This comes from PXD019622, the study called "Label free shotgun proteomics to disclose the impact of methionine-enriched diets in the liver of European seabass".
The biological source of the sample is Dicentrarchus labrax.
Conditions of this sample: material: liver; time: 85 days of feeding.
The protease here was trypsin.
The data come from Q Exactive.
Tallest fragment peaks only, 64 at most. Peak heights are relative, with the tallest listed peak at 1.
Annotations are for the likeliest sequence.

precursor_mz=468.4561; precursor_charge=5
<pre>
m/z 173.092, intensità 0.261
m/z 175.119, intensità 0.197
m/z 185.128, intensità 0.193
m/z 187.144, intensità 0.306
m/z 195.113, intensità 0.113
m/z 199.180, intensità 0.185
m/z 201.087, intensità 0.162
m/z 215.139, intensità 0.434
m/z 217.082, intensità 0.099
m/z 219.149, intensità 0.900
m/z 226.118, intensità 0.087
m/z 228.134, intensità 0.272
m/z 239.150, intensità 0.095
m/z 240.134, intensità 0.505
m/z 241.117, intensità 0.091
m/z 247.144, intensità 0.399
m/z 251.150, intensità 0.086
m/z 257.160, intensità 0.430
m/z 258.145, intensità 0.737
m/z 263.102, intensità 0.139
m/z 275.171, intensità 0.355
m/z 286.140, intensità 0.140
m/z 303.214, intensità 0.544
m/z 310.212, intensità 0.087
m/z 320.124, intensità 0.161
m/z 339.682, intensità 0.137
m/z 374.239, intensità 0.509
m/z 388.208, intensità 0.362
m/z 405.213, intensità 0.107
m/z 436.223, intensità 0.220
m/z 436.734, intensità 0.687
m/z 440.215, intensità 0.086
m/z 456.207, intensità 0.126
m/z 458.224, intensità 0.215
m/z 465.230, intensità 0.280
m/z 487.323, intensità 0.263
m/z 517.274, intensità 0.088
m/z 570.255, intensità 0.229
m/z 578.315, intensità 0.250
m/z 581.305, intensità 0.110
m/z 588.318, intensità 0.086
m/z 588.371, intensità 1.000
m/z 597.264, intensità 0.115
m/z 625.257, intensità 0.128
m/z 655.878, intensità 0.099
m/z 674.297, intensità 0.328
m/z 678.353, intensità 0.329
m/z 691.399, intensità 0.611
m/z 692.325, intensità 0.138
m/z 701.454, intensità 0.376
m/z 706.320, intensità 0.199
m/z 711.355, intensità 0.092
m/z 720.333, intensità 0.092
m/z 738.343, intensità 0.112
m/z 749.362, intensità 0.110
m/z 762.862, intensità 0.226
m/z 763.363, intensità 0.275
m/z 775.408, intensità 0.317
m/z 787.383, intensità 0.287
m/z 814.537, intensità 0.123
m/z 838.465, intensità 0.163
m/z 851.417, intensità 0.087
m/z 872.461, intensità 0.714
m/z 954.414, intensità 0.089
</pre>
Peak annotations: y2 = 275.171; y3 = 374.239; y4 = 487.323; y5 = 588.371; y6 = 701.454; y7 = 814.537; b2 = 185.128; b7 = 787.383; b13++ = 762.862; y2-H2O = 257.160; y2-NH3 = 258.145; internal-AEKE = 458.224; b13++ isotope = 763.363
Assignment: IAEKESEIEDKDHLITLVQK
P(correct): 0.90
Runners-up: n/a
PTMs: none
Elemental formula: C102H172N26O36
Calculated mass: 2337.2428 Da
Error: +0.6 ppm
Backbone bonds with an ion: 8 of 19
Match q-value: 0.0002
Residues the ladder does not order: I1-A2, E3-E7, I8-H13, Q19-K20